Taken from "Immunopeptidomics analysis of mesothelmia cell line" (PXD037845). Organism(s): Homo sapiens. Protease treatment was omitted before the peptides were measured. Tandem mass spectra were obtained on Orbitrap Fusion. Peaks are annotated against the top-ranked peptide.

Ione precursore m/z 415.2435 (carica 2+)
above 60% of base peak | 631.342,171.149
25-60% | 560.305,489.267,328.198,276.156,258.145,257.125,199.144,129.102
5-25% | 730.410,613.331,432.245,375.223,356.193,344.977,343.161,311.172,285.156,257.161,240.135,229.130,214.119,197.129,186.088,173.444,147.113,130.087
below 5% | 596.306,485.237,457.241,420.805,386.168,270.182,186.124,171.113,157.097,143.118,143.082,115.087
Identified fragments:
115.087: AA-CO internal
129.102: y1-H2O
130.087: y1-NH3
143.082: AA internal
143.118: VA-CO internal
147.113: y1
157.097: GV internal
171.113: VA internal
171.149: a2
186.088: AGG internal
199.144: b2
214.119: GGV internal
257.125: AAGG internal
258.145: y2-H2O
270.182: b3
276.156: y2
285.156: AGGV internal
343.161: GGVE internal
375.223: y3
432.245: y4
489.267: y5
560.305: y6
613.331: y7-H2O
631.342: y7
730.410: y8
Call: VVAAGGVEK - 99%
Modifications: none
Calculated mass: 828.4705 Da
Precursor mass error: +2.3 ppm
Matched intensity: 80%
Cleavages seen: 8 of 8
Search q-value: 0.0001
Protein: Nicotinate-nucleotide pyrophosphorylase [carboxylating] (QPRT, Q15274)
Organism: Homo sapiens
Measured neutral mass: 828.472 Da
Stretches of unproven order: none